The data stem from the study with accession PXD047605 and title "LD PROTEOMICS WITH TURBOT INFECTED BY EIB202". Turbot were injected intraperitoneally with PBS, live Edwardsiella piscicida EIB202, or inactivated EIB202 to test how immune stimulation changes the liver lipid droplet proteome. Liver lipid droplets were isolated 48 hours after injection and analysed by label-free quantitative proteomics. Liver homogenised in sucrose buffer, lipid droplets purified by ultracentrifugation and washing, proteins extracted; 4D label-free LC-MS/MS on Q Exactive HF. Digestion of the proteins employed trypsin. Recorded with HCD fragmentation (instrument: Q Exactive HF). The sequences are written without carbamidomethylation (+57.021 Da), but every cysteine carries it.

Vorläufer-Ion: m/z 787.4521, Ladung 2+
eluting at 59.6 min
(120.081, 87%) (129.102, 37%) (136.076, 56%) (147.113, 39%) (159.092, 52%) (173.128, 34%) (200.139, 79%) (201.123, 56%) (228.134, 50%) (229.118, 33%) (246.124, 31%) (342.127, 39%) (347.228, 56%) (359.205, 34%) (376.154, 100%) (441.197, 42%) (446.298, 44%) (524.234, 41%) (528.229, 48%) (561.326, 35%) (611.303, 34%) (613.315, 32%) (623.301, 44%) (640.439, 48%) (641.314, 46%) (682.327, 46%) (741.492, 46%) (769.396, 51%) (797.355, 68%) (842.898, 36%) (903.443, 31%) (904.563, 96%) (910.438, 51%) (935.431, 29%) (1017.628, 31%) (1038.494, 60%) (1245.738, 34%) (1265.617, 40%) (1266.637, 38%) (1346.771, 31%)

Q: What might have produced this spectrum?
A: NLTNNLYTPIVALK, firm

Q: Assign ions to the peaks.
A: 129.102 [y1-H2O], 136.076 [Imm-Y], 147.113 [y1], 200.139 [a2], 228.134 [b2], 640.439 [y6], 741.492 [y7], 904.563 [y8], 1017.628 [y9], 1245.738 [y11], 1346.771 [y12]
Further peaks fit a co-eluting peptide: DLM[Oxidation]LWM[Oxidation]DGVNLQIDAHDSPR, charge 3, m/z 786.70; its peaks: 229.118 [b2], 359.205 [y3], 376.154 [b3], 682.327 [y6], 797.355 [y7], 910.438 [y8], 1038.494 [y9]